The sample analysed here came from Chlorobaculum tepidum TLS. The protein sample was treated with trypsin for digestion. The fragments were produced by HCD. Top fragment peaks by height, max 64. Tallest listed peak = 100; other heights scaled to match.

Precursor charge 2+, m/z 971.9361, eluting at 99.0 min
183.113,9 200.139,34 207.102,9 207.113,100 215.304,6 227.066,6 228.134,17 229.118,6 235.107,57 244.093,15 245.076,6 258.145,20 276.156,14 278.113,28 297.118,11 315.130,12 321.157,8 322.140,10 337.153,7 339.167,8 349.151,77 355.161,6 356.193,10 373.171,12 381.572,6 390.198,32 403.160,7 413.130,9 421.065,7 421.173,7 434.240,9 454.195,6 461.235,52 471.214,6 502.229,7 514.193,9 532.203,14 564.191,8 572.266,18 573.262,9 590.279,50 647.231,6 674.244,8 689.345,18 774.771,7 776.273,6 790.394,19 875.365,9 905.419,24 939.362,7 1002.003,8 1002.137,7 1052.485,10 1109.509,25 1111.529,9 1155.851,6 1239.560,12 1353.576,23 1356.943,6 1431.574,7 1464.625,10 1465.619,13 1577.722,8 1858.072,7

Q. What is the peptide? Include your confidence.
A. AYNLQDEGFDTVEANEK
P(correct): 99%

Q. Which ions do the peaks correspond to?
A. 276.156 (y2) | 390.198 (y3) | 461.235 (y4) | 590.279 (y5) | 689.345 (y6) | 790.394 (y7) | 905.419 (y8) | 1052.485 (y9) | 1109.509 (y10) | 235.107 (b2) | 349.151 (b3) | 258.145 (y2-H2O) | 373.171 (y3-NH3) | 572.266 (y5-H2O) | 573.262 (b5-NH3) | 1464.625 (b13-H2O) | 1465.619 (b13-NH3) | 207.113 (a2) | 321.157 (a3) | 200.139 (int. NL-CO) | 227.066 (int. DE-H2O) | 228.134 (int. NL) | 229.118 (int. VE) | 244.093 (int. QD) | 245.076 (int. DE) | 278.113 (int. YN) | 297.118 (int. EAN-H2O) | 315.130 (int. EAN) | 356.193 (int. NLQ) | 421.173 (int. GFDT)

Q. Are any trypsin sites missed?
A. Zero missed sites.

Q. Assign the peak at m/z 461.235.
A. m/z 461.235 is identified as y4, representing the last 4 residues (ANEK), charge 1+.

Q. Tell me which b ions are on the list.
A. b2 and b3.